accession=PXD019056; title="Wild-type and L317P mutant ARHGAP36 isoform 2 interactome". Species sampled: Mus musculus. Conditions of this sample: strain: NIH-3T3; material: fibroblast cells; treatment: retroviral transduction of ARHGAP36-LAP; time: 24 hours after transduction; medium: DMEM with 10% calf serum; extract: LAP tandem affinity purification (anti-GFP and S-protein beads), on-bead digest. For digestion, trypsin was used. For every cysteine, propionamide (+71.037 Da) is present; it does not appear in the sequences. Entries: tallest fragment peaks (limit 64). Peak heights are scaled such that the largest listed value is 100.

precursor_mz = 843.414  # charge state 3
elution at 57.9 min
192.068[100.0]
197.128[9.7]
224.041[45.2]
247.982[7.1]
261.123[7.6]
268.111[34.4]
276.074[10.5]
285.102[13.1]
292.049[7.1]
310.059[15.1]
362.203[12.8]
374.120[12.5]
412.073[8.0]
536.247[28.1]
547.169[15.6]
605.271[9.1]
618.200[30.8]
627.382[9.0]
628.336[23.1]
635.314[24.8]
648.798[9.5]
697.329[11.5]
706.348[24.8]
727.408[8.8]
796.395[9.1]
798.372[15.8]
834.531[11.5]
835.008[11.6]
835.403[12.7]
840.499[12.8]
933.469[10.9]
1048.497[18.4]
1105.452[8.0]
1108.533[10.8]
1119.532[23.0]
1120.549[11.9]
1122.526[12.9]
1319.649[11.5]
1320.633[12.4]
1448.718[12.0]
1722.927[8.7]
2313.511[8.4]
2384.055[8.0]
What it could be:
* CKPVN[Ammonia-loss]TFVHESLADVQAVCSQK | 60%
Assignments: 536.247 [y_4], 706.348 [y_6], 635.314 [y_5], 1119.532 [y_10], 1048.497 [y_9], 798.372 [b_14(2+)], 362.203 [y_3], 1448.718 [y_13], 1319.649 [y_12], 697.329 [b_6], 933.469 [y_8], 648.798 [b_11(2+)]